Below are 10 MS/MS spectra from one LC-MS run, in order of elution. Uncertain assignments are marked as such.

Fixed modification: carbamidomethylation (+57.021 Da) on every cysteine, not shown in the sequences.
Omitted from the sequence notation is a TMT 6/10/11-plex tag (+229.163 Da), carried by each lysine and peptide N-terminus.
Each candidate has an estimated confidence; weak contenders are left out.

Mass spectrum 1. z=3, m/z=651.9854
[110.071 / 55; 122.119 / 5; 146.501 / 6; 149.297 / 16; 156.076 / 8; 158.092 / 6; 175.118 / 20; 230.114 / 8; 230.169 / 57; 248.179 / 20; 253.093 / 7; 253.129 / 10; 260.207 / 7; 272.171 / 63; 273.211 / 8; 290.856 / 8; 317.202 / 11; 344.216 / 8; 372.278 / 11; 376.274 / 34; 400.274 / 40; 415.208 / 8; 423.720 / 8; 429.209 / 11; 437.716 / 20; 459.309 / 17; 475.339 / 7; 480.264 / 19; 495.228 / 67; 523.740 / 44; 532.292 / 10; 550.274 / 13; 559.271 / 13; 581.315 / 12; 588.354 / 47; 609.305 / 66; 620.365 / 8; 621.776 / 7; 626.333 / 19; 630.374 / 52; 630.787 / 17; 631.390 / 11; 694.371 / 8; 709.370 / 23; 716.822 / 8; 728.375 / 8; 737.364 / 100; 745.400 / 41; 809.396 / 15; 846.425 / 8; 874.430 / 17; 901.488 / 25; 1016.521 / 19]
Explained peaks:
| m/z | ion |
|---|---|
| 376.274 | y1 +K |
| 694.371 | y4 +GNM[Oxidation] |
| 809.396 | y5 +D |
| 317.202 | b1 +S |
| 480.264 | b2 +Y |
| 609.305 | b3 +E |
| 737.364 | b4 +Q |
| 874.430 | b5 +H |
| 437.716 | b5^2 |
| 495.228 | b6^2 +N[Deamidated] |
| 523.740 | b7^2 +G |
| 630.787 | b9^2 +VD |
| 459.309 | y2-64 |
| 630.374 | y4-64 |
| 745.400 | y5-64 |
| 901.488 | y7-64 |
| 1016.521 | y8-64 |
| 621.776 | b9-18^2 |
| 581.315 | a3 |
| 709.370 | a4 |
| 846.425 | a5 |
| 253.093 | internal HN[Deamidated] |
| 110.071 | Imm-H |
| 230.169 | tag ion |
Assignment: SYEQHN[Deamidated]GVDGNM[Oxidation]K, probability 99%
Elemental formula: C76[13C]8H130N20[15N]2O29S
Calculated mass: 1952.9304 Da
Intensity explained: 64%
Neutral mass: 1952.934 Da

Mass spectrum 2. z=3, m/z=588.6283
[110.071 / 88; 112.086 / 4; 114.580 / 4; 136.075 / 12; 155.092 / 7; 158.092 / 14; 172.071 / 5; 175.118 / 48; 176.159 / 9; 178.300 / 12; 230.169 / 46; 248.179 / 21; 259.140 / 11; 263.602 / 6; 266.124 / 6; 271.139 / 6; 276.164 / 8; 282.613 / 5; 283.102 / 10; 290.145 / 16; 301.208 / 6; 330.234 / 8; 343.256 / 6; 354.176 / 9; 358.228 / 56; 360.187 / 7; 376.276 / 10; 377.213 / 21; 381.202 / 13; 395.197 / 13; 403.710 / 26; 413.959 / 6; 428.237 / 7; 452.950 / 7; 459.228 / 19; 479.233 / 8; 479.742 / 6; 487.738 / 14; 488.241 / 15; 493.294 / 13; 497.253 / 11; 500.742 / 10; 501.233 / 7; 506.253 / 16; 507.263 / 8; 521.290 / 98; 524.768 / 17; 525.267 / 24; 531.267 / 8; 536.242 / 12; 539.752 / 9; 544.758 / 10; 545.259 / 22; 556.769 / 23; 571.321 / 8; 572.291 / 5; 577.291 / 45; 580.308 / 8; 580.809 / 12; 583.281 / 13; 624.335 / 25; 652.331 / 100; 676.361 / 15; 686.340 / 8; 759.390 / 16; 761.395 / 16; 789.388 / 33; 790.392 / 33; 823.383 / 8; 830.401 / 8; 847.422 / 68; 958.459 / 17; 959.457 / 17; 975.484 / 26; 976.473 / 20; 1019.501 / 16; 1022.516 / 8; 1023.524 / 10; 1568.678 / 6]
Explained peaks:
| m/z | ion |
|---|---|
| 175.118 | y1 +R |
| 276.164 | y2 +T |
| 377.213 | y3 +T |
| 506.253 | y4 +E |
| 577.291 | y5 +A |
| 676.361 | y6 +V |
| 790.392 | y7 +N |
| 847.422 | y8 +G |
| 975.484 | y9 +Q |
| 488.241 | y9^2 |
| 556.769 | y10^2 +H |
| 358.228 | b1 +Q |
| 521.290 | b2 +Y |
| 652.331 | b3 +M |
| 789.388 | b4 +H |
| 395.197 | b4^2 |
| 459.228 | b5^2 +Q |
| 487.738 | b6^2 +G |
| 544.758 | b7^2 +N |
| 158.092 | y1-17 |
| 259.140 | y2-17 |
| 360.187 | y3-17 |
| 830.401 | y8-17 |
| 958.459 | y9-17 |
| 536.242 | b7-17^2 |
| 330.234 | a1 |
| 493.294 | a2 |
| 624.335 | a3 |
| 761.395 | a4 |
| 172.071 | internal GN |
| 266.124 | internal HQ |
| 271.139 | internal GNV |
| 110.071 | Imm-H |
| 112.086 | Imm-R-17 |
| 136.075 | Imm-Y |
| 230.169 | tag ion |
| 959.457 | y9-17 iso1 |
Assignment: QYMHQGNVAETTR, probability 95%
Elemental formula: C71[13C]4H119N22[15N]O24S
Calculated mass: 1762.8624 Da
Intensity explained: 68%
Neutral mass: 1762.863 Da

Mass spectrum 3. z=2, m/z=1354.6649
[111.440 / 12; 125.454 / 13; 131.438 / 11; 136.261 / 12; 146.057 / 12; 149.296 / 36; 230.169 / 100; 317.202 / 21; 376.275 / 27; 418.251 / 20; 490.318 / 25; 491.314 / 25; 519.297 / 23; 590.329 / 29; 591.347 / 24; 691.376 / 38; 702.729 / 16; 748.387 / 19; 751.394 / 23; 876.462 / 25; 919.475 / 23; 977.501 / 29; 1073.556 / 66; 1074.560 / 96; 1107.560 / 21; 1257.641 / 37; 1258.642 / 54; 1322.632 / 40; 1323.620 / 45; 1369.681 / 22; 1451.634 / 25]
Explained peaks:
| m/z | ion |
|---|---|
| 376.275 | y1 +K |
| 490.318 | y2 +N |
| 751.394 | y4 +CT |
| 919.475 | y6 +PA |
| 1073.556 | y8 +PG |
| 1257.641 | y10 +PS |
| 317.202 | b1 +S |
| 418.251 | b2 +T |
| 519.297 | b3 +T |
| 590.329 | b4 +A |
| 691.376 | b5 +T |
| 876.462 | b7 +GQ |
| 977.501 | b8 +T |
| 1322.632 | b11 +ETD |
| 230.169 | tag ion |
| 1074.560 | y8 iso1 |
| 1258.642 | y10 iso1 |
Assignment: STTATGQTETDQPSPGPACTNK selected as M+1, probability 99%
Elemental formula: C105[13C]8H185N29[15N]2O43S
Calculated mass: 2706.3172 Da
Intensity explained: 70%
Neutral mass: 2707.315 Da (M+1 peak)

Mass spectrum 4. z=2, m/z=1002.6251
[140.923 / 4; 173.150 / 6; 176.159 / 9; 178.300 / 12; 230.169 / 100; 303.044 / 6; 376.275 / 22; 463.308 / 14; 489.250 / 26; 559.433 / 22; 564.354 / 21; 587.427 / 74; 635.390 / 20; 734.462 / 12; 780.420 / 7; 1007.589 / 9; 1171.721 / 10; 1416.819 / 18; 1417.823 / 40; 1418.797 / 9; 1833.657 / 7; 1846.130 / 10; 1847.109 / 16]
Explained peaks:
| m/z | ion |
|---|---|
| 376.275 | y1 +K |
| 463.308 | y2 +S |
| 564.354 | y3 +T |
| 635.390 | y4 +A |
| 734.462 | y5 +V |
| 1007.589 | y8 +SSV |
| 1416.819 | y12 |
| 587.427 | b1 +K |
| 559.433 | a1 |
| 230.169 | tag ion |
| 1417.823 | y12 iso1 |
Assignment: KPALQSSVVATSK selected as M+1, probability 98%
Elemental formula: C81[13C]12H162N19[15N]3O25
Calculated mass: 2002.2395 Da
Intensity explained: 74%
Neutral mass: 2003.236 Da (M+1 peak)

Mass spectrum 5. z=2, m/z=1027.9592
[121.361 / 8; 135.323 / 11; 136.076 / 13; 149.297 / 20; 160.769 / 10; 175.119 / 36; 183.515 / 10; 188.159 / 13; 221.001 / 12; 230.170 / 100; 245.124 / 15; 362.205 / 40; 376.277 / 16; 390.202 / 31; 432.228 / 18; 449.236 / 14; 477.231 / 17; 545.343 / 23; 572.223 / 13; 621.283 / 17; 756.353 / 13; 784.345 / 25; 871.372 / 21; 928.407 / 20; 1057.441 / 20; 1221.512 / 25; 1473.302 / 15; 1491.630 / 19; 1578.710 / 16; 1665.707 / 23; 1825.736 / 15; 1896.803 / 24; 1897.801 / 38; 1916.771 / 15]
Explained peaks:
| m/z | ion |
|---|---|
| 175.119 | y1 +R |
| 545.343 | y5 |
| 390.202 | b1 +C |
| 477.231 | b2 +S |
| 621.283 | b4 +SG |
| 784.345 | b5 +Y |
| 871.372 | b6 +S |
| 928.407 | b7 +G |
| 1057.441 | b8 +E |
| 245.124 | y2-17 |
| 362.205 | a1 |
| 449.236 | a2 |
| 756.353 | a5 |
| 136.076 | Imm-Y |
| 230.170 | tag ion |
Assignment: CSSGYSGEYCEIGLSR selected as M+1, probability 99%
Elemental formula: C82[13C]4H133N22[15N]O31S2
Calculated mass: 2052.9084 Da
Intensity explained: 56%
Neutral mass: 2053.904 Da (M+1 peak)

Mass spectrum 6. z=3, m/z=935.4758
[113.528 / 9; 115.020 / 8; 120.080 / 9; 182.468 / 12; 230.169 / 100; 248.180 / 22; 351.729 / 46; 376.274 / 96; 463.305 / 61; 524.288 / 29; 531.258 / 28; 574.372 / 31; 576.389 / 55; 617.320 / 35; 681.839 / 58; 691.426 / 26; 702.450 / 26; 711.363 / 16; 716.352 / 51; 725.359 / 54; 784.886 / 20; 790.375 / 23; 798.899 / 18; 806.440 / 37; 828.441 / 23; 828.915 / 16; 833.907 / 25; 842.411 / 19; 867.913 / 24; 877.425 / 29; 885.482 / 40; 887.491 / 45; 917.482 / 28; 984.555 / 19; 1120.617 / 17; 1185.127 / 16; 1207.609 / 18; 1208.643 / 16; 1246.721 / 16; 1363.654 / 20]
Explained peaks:
| m/z | ion |
|---|---|
| 376.274 | y1 +K |
| 463.305 | y2 +S |
| 576.389 | y3 +L |
| 691.426 | y4 +D |
| 806.440 | y5 +D |
| 1120.617 | y8 +SVQ |
| 702.450 | b2 +KD |
| 351.729 | b2^2 |
| 524.288 | b5^2 +SEE |
| 617.320 | b7^2 +GE |
| 681.839 | b8^2 +E |
| 725.359 | b9^2 +S |
| 798.899 | b10^2 +F |
| 842.411 | b11^2 +S |
| 917.482 | y6-17 |
| 716.352 | b9-18^2 |
| 790.375 | b10-17^2 |
| 120.080 | Imm-F |
| 230.169 | tag ion |
Assignment: KDSEEGEESFSSVQDDLSK selected as M+1, probability 99%
Elemental formula: C110[13C]12H194N25[15N]3O46
Calculated mass: 2802.4016 Da
Intensity explained: 64%
Neutral mass: 2803.406 Da (M+1 peak)

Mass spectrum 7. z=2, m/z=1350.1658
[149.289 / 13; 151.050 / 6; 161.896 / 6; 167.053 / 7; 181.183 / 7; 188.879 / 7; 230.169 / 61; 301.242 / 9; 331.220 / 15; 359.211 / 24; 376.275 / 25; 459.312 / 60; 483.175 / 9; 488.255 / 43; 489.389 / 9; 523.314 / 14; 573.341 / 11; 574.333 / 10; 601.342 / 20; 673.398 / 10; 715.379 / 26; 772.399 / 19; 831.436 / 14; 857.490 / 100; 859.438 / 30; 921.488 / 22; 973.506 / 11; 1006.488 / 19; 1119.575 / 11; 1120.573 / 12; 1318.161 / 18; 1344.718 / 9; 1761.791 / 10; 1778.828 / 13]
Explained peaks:
| m/z | ion |
|---|---|
| 376.275 | y1 +K |
| 523.314 | y2 +M[Oxidation] |
| 921.488 | y6 |
| 359.211 | b1 +E |
| 488.255 | b2 +E |
| 601.342 | b3 +L |
| 715.379 | b4 +N |
| 772.399 | b5 +G |
| 859.438 | b6 +S |
| 1006.488 | b7 +F |
| 1119.575 | b8 +L |
| 459.312 | y2-64 |
| 857.490 | y6-64 |
| 331.220 | a1 |
| 573.341 | a3 |
| 831.436 | a6 |
| 230.169 | tag ion |
| 1120.573 | b8 iso1 |
Assignment: EELNGSFLNQTEADPSVDM[Oxidation]K selected as M+1, probability 75% / EELNGSFLN[Deamidated]QTEADPSVDM[Oxidation]K, probability 15% / EELNGSFLNQ[Deamidated]TEADPSVDM[Oxidation]K, probability 5%
The 1 Da shift has two readings: isotope or deamidation.
Neutral mass: 2698.317 Da (M+1 peak)

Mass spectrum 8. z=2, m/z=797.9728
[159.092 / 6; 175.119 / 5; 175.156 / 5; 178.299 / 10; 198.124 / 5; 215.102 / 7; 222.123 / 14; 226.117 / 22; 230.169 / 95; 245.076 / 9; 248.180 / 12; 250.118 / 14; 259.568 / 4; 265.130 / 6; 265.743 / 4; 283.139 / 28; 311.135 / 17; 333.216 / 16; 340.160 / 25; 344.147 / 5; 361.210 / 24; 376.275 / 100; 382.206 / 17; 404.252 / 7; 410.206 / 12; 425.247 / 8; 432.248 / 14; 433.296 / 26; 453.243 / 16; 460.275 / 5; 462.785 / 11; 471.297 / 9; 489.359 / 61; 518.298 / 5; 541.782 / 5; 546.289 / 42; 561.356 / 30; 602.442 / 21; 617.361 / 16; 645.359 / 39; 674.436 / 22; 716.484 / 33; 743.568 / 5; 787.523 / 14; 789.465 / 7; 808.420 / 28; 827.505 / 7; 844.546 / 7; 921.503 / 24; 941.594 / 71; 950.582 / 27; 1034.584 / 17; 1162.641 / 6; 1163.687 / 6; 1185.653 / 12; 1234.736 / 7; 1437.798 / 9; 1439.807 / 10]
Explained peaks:
| m/z | ion |
|---|---|
| 376.275 | y1 +K |
| 433.296 | y2 +G |
| 561.356 | y3 +Q |
| 674.436 | y4 +I |
| 787.523 | y5 +L |
| 950.582 | y6 +Y |
| 1163.687 | y8 +NV |
| 1234.736 | y9 +A |
| 361.210 | b1 +M |
| 432.248 | b2 +A |
| 546.289 | b3 +N |
| 645.359 | b4 +V |
| 808.420 | b5 +Y |
| 921.503 | b6 +L |
| 1034.584 | b7 +I |
| 1162.641 | b8 +Q |
| 333.216 | a1 |
| 404.252 | a2 |
| 518.298 | a3 |
| 617.361 | a4 |
| 789.465 | parent-17^2 |
| 230.169 | tag ion |
Assignment: MANVYLIQGK, probability 99%
Elemental formula: C67[13C]8H125N15[15N]2O18S
Calculated mass: 1593.9318 Da
Intensity explained: 53%
Neutral mass: 1593.931 Da
Peptide ends: one end was not made by the enzyme

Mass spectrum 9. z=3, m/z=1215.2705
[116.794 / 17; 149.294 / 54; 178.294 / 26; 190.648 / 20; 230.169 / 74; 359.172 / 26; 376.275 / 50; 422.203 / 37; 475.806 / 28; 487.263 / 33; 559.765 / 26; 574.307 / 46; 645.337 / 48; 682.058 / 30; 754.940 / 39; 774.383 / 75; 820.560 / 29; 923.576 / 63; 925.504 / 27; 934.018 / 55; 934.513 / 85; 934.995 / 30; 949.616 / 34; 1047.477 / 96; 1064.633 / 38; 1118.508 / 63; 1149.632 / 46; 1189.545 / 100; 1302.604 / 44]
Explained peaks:
| m/z | ion |
|---|---|
| 376.275 | y1 +K |
| 820.560 | y3 +SK |
| 949.616 | y4 +E |
| 1064.633 | y5 +D |
| 754.940 | y9^2 |
| 934.018 | y12^2 +PNF |
| 487.263 | b3 +GAE |
| 574.307 | b4 +S |
| 645.337 | b5 +A |
| 774.383 | b6 +E |
| 1047.477 | b9 +SAD |
| 1118.508 | b10 +A |
| 1189.545 | b11 +A |
| 925.504 | y12-17^2 |
| 359.172 | internal IMN |
| 230.169 | tag ion |
| 934.513 | y12^2 iso1 |
Assignment: GAESAESADAAIMNNDPNFTETIDESKK selected as M+1, probability 65% / GAESAESADAAIMN[Deamidated]NDPNFTETIDESKK, probability 10% / GAESAESADAAIMNN[Deamidated]DPNFTETIDESKK, probability 10%
The 1 Da shift has two readings: isotope or deamidation.
Neutral mass: 3642.790 Da (M+1 peak)

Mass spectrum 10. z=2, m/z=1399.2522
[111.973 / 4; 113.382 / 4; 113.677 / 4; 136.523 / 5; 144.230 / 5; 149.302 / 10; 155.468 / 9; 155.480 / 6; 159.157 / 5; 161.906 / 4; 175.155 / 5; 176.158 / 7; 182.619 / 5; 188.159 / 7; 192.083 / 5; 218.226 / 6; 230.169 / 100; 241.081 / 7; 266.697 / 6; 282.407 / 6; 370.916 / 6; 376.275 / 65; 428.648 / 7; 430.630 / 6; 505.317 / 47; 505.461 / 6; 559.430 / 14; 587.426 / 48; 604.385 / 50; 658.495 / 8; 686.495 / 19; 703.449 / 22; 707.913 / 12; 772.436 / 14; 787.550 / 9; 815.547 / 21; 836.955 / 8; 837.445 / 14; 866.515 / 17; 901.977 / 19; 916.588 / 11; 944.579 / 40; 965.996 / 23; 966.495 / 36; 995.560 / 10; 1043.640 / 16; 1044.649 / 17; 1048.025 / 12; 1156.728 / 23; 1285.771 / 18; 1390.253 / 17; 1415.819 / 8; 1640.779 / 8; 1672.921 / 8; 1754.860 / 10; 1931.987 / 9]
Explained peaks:
| m/z | ion |
|---|---|
| 376.275 | y1 +K |
| 505.317 | y2 +E |
| 604.385 | y3 +V |
| 703.449 | y4 +V |
| 866.515 | y5 +Y |
| 995.560 | y6 +E |
| 1640.779 | y11 |
| 587.426 | b1 +K |
| 686.495 | b2 +V |
| 815.547 | b3 +E |
| 944.579 | b4 +E |
| 1043.640 | b5 +V |
| 1156.728 | b6 +L |
| 1285.771 | b7 +E |
| 707.913 | b8^2 +E |
| 772.436 | b9^2 +E |
| 1672.921 | b10 +E |
| 836.955 | b10^2 |
| 965.996 | b12^2 +EE |
| 559.430 | a1 |
| 658.495 | a2 |
| 787.550 | a3 |
| 916.588 | a4 |
| 1390.253 | parent-17^2 |
| 230.169 | tag ion |
| 966.495 | b12^2 iso1 |
| 1044.649 | b5 iso1 |
Assignment: KVEEVLEEEEEEYVVEK selected as M+1, probability 99%
Elemental formula: C116[13C]12H205N22[15N]3O43
Calculated mass: 2795.4937 Da
Intensity explained: 77%
Neutral mass: 2796.490 Da (M+1 peak)

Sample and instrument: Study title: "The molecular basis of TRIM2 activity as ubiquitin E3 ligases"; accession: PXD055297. Organisms in this study: Homo sapiens and Mus musculus. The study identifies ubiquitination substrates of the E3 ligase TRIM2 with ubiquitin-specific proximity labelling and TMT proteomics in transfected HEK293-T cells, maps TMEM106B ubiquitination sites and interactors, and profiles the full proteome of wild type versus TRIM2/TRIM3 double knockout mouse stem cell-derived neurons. Sample details: method: TMT isobaric labelling, high pH reversed-phase fractionation, nanoLC-MS/MS DDA; fraction: fraction 7. Proteins were digested with trypsin. For these spectra the fragmentation method was HCD.